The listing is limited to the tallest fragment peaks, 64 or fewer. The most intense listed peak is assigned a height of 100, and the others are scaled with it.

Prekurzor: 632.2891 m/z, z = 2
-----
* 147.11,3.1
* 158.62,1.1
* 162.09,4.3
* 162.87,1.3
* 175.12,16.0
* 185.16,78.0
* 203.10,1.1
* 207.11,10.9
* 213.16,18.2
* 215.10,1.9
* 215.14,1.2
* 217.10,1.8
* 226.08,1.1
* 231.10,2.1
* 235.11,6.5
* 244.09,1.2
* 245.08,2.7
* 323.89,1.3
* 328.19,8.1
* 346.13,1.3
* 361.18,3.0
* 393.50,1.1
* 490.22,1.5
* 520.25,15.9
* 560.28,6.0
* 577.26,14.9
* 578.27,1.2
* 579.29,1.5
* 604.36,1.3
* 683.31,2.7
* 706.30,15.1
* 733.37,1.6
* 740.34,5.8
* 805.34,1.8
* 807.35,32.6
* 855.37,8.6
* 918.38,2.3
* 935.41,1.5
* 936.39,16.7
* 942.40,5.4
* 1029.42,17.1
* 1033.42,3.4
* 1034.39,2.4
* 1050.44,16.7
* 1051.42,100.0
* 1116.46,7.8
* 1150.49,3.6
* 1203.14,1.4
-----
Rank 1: LVDQ[Deamidated]TESEADR (0.99)
Formula: C50H82N14O24
Precursor error: +0.8 ppm
Matched intensity: 70%
Backbone bonds with an ion: 8 of 10
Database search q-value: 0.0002
Organism: Caenorhabditis elegans
Peak annotations: y1 at 175.12 | a2 at 185.16 | int Q[Deamidated]T-CO at 203.10 | b2 at 213.16 | int VD at 215.10 | int Q[Deamidated]T at 231.10 | int DQ[Deamidated] at 245.08 | b3 at 328.19 | int DQ[Deamidated]T at 346.13 | y3 at 361.18 | y5 at 577.26 | y6 at 706.30 | y7 at 807.35 | y8-H2O at 918.38 | y8 at 936.39 | y9-NH3 at 1034.39 | y9 at 1051.42 | y10 at 1150.49

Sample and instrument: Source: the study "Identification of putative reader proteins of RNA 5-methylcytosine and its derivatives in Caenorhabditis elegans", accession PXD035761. Sample species: Caenorhabditis elegans. Sample conditions: material: whole worm lysate, RNA bait pulldown; time: gravid adult; medium: NGM plates with E. coli HB101. Digestion of the proteins employed trypsin. The mass spectrometer was Q Exactive. The peak lists were processed by MaxQuant, which moves fragments of known charge to their 1+ m/z.